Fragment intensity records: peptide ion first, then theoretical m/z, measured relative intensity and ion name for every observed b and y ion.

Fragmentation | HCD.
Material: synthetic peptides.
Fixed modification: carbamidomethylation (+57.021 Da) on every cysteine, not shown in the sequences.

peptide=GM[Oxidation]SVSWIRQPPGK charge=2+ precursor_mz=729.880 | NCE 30
147.11 = 15 "y1"
205.06 = 34 "b2"
292.10 = 26 "b3"
301.19 = 24 "y3"
391.16 = 7 "b4"
398.24 = 100 "y4"
534.80 = 15 "y9^2+"
584.34 = 11 "y10^2+"
627.85 = 30 "y11^2+"
682.40 = 36 "y6"
795.48 = 33 "y7"
933.46 = 17 "b8"
981.56 = 30 "y8"
1061.52 = 40 "b9"
1068.59 = 96 "y9"
1254.70 = 22 "y11"

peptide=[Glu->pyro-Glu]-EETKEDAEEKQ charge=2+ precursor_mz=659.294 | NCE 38
147.08 = 100 "y1"
241.08 = 14 "b2"
275.17 = 64 "y2"
342.13 = 6 "b3"
404.21 = 18 "y3"
470.22 = 14 "b4"
488.73 = 6 "y8^2+"
533.26 = 5 "y4"
539.26 = 3 "y9^2+"
586.26 = 7 "b10^2+"
599.27 = 49 "b5"
604.29 = 12 "y5"
714.29 = 45 "b6"
719.32 = 12 "y6"
785.33 = 21 "b7"
848.36 = 13 "y7"
914.37 = 15 "b8"
976.46 = 4 "y8"
1043.42 = 13 "b9"
1171.51 = 6 "b10"

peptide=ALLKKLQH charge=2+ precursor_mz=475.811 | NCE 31
156.08 = 100 "y1"
185.13 = 57 "b2"
284.14 = 13 "y2"
298.21 = 7 "b3"
327.21 = 14 "y5^2+"
383.75 = 61 "y6^2+"
397.22 = 18 "y3"
440.29 = 26 "y7^2+"
525.31 = 44 "y4"
653.41 = 80 "y5"
667.49 = 13 "b6"
766.49 = 62 "y6"
795.55 = 16 "b7"

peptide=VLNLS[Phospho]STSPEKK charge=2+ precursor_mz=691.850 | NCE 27
147.11 = 18 "y1"
213.16 = 44 "b2"
275.21 = 33 "y2"
327.20 = 66 "b3"
440.29 = 19 "b4"
501.30 = 52 "y4"
585.77 = 78 "y10^2+"
588.34 = 12 "y5"
642.32 = 100 "y11^2+"
689.38 = 13 "y6"
776.41 = 27 "y7"
943.41 = 41 "y8"
1056.50 = 18 "y9"
1170.54 = 37 "y10"

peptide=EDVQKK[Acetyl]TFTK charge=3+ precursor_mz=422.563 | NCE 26
147.11 = 37 "y1"
198.12 = 2 "y3^2+"
245.08 = 7 "b2"
248.16 = 37 "y2"
248.64 = 2 "y4^2+"
333.69 = 7 "y5^2+"
395.23 = 42 "y3"
397.74 = 100 "y6^2+"
461.77 = 42 "y7^2+"
496.28 = 56 "y4"
511.31 = 60 "y8^2+"
568.82 = 32 "y9^2+"
666.38 = 35 "y5"
794.48 = 21 "y6"
922.54 = 1 "y7"

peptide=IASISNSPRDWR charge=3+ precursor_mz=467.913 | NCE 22
185.13 = 19 "b2"
272.16 = 2 "b3"
361.20 = 15 "y2"
465.73 = 1 "y7^2+"
509.25 = 12 "y8^2+"
565.79 = 7 "y9^2+"
609.30 = 100 "y10^2+"
644.82 = 42 "y11^2+"

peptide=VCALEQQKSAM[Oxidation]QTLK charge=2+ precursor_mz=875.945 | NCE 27
147.11 = 13 "y1"
260.11 = 33 "b2"
331.14 = 92 "b3"
361.24 = 11 "y3"
444.23 = 34 "b4"
489.30 = 10 "y4"
573.27 = 20 "b5"
636.34 = 14 "y5"
701.33 = 16 "b6"
707.38 = 16 "y6"
710.88 = 35 "y12^2+"
746.40 = 56 "y13^2+"
794.41 = 100 "y7"
802.89 = 13 "b14^2+"
826.41 = 52 "y14^2+"
829.39 = 33 "b7"
922.50 = 62 "y8"
1044.51 = 14 "b9"
1050.56 = 35 "y9"
1178.62 = 47 "y10"
1307.66 = 53 "y11"